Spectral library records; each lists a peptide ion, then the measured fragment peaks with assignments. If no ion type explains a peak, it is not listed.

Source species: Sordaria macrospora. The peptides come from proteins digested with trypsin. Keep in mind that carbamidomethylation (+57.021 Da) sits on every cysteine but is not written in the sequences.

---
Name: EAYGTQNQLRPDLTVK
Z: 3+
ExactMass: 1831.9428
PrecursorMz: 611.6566
mz: [129.102, 130.086, 136.076, 141.066, 147.113, 159.077, 173.092, 183.077, 193.098, 201.087, 213.087, 221.093, 228.171, 246.181, 304.129, 322.140, 346.139, 347.229, 403.163, 414.752, 460.313, 471.293, 535.323, 592.346, 647.370, 647.859, 672.393, 706.898, 735.407, 807.931, 808.423, 816.941, 828.488, 941.576, 1069.644, 1183.684, 1311.734, 1394.766, 1451.800, 1614.866]
rel: [96, 108, 1000, 16, 177, 22, 186, 100, 20, 106, 17, 38, 21, 98, 20, 26, 66, 45, 27, 22, 133, 22, 32, 133, 38, 62, 82, 160, 481, 45, 26, 175, 27, 36, 15, 58, 190, 46, 299, 76]
label: ["y1-H2O", "y1-NH3", "imm. Y", "int GT-H2O", "y1", "int GT", "a2", "b2-H2O", "int YG-CO", "b2", "int PD", "int YG", "y2-H2O", "y2", "int YGT-H2O", "int YGT", "b3-H2O", "y3", "b4-H2O", "y7 2+", "y4", "y8 2+", "y9 2+", "y10 2+", "y11-H2O 2+", "y11-NH3 2+", "y6", "y12 2+", "y13 2+", "y14-H2O 2+", "y14-NH3 2+", "y14 2+", "y7", "y8", "y9", "y10", "y11", "y12-H2O", "y13-H2O", "y14-H2O"]
Estimated probability: 0.99

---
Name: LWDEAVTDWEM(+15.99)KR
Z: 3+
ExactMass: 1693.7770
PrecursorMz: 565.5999
mz: [159.092, 175.119, 272.176, 300.170, 316.114, 387.186, 415.184, 450.250, 491.224, 502.193, 515.292, 540.763, 576.277, 579.289, 640.797, 698.317, 701.376, 765.375, 791.349, 816.397, 880.396, 917.447, 981.445, 1016.521, 1080.512, 1151.543]
rel: [365, 243, 514, 210, 733, 78, 141, 59, 130, 75, 53, 45, 51, 143, 46, 222, 229, 330, 95, 186, 302, 797, 1000, 278, 223, 97]
label: ["imm. W", "y1", "a2", "b2", "int DEA", "int AVTD", "int DEAV", "y3", "y7 2+", "int WDEA", "y4-CH4SO", "y8 2+", "y9 2+", "y4", "y10 2+", "y11 2+", "y5-CH4SO", "y5", "y12 2+", "y6-CH4SO", "y6", "y7-CH4SO", "y7", "y8-CH4SO", "y8", "y9"]
Estimated probability: 0.99

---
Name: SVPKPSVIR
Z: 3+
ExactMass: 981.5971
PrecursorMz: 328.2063
mz: [72.081, 84.081, 86.097, 159.113, 175.119, 187.108, 226.155, 271.174, 284.160, 286.181, 288.202, 474.301, 553.340, 554.328, 571.355, 699.446]
rel: [120, 49, 34, 831, 55, 85, 152, 12, 13, 15, 22, 40, 30, 30, 1000, 13]
label: ["imm. V", "imm. K-NH3", "imm. L/I", "a2", "y1", "b2", "int PK", "y2-NH3", "b3", "y5 2+", "y2", "y4", "y5-H2O", "y5-NH3", "y5", "y6"]
Estimated probability: 0.99

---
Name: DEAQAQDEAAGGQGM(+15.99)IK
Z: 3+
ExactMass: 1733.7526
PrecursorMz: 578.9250
mz: [129.066, 129.102, 130.086, 143.081, 147.113, 183.076, 186.088, 200.103, 201.087, 217.082, 227.066, 245.076, 260.197, 298.103, 315.130, 316.114, 373.136, 400.254, 426.162, 427.147, 443.187, 444.172, 464.253, 497.199, 498.185, 515.210, 575.289, 585.337, 592.310, 626.239, 642.356, 643.265, 649.330, 689.335, 706.355, 713.396, 758.295, 777.394, 784.427, 848.429, 869.323, 887.342, 958.369, 1092.491]
rel: [72, 97, 52, 46, 88, 58, 43, 211, 37, 378, 55, 670, 61, 55, 74, 258, 61, 107, 129, 101, 55, 217, 276, 40, 93, 229, 45, 134, 65, 29, 482, 121, 297, 29, 1000, 303, 138, 426, 87, 176, 33, 150, 46, 73]
label: ["int AG", "y1-H2O", "y1-NH3", "int AA", "y1", "int EA-H2O", "int GQ", "int AQ", "int EA", "a2", "b2-H2O", "b2", "y2", "b3-H2O", "int AQD", "b3", "int QDE", "y4-CH4SO", "b4-H2O", "b4-NH3", "int QAQD", "b4", "y4", "b5-H2O", "b5-NH3", "b5", "y5-NH3", "y6-CH4SO", "y5", "b6-NH3", "y7-CH4SO", "b6", "y6", "y7-NH3", "y7", "y8-CH4SO", "b7", "y8", "y9-CH4SO", "y9", "b8-H2O", "b8", "b9", "y11"]
Estimated probability: 0.99

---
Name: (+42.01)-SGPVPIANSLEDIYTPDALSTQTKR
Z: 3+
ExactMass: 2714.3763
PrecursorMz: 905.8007
mz: [211.144, 213.087, 254.150, 256.129, 266.114, 272.160, 282.181, 284.124, 355.198, 365.181, 383.192, 396.225, 404.263, 483.253, 633.366, 720.398, 833.484, 1019.533, 1026.508, 1099.554, 1116.599, 1118.587, 1158.606, 1217.642, 1380.716, 1493.787, 1608.829, 1609.842, 1737.852, 1937.966, 2123.060]
rel: [64, 18, 27, 21, 34, 15, 67, 314, 195, 52, 114, 51, 16, 39, 23, 138, 51, 29, 20, 25, 1000, 36, 54, 531, 464, 74, 79, 90, 97, 77, 283]
label: ["int PI", "int PD", "int GPV", "a3", "b3-H2O", "int ALS", "int PIA", "b3", "a4", "b4-H2O", "b4", "int PIAN", "y3", "int PIANS", "y5", "y6", "y7", "y9", "y18 2+", "y10-NH3", "y10", "y20 2+", "y21-NH3 2+", "y11", "y12", "y13", "y14", "y14 13C", "y15", "y17", "y19"]
Estimated probability: 0.99